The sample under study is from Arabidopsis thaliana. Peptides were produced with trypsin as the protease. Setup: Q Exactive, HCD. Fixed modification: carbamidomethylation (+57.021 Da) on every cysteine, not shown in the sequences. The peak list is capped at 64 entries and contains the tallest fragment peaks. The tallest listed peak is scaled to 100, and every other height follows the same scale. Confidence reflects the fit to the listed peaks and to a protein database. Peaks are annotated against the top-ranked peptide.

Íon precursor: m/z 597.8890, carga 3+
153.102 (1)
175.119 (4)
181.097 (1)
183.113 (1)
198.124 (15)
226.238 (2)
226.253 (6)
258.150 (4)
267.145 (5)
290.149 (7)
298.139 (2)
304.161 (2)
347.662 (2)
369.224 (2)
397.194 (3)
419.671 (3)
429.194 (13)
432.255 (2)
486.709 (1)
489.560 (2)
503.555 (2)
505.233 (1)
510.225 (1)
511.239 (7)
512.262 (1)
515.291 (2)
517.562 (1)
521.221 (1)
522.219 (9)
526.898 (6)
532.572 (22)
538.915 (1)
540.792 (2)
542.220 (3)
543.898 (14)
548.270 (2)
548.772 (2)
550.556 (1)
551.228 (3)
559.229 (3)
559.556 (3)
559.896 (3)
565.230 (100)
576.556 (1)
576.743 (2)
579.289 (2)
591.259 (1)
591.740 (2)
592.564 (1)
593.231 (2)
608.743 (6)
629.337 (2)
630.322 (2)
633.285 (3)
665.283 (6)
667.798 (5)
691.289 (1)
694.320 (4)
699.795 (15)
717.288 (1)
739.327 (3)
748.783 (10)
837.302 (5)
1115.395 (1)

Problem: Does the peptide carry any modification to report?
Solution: Yes. What should be reported: phosphorylation on S1, phosphorylation on S3 and oxidation on M10.

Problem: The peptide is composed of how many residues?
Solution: 13 residues.

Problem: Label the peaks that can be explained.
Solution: 175.119 is y(1) | 198.124 is b(2)-H3PO4 | 258.150 is y(4)-CH4SO 2+ | 290.149 is y(4) 2+ | 304.161 is y(2) | 347.662 is y(5) 2+ | 397.194 is y(6)-CH4SO 2+ | 429.194 is y(6) 2+ | 432.255 is y(3) | 486.709 is y(7) 2+ | 515.291 is y(4)-CH4SO | 542.220 is y(8)-H2O 2+ | 551.228 is y(8) 2+ | 565.230 is p-H3PO4 3+ | 576.556 is p-CH4SO 3+ | 576.743 is y(9)-CH4SO 2+ | 579.289 is y(4) | 593.231 is b(5)-H3PO4 | 608.743 is y(9) 2+ | 630.322 is y(5)-CH4SO | 633.285 is y(10)-CH4SO 2+ | 665.283 is y(10) 2+ | 694.320 is y(5) | 699.795 is y(11)-H3PO4 2+ | 748.783 is y(11) 2+ | 837.302 is b(7)-H3PO4 | 1115.395 is b(9)-H3PO4

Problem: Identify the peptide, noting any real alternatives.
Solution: {"S[Phospho]KS[Phospho]LDEDYDM[Oxidation]KER": "confident"}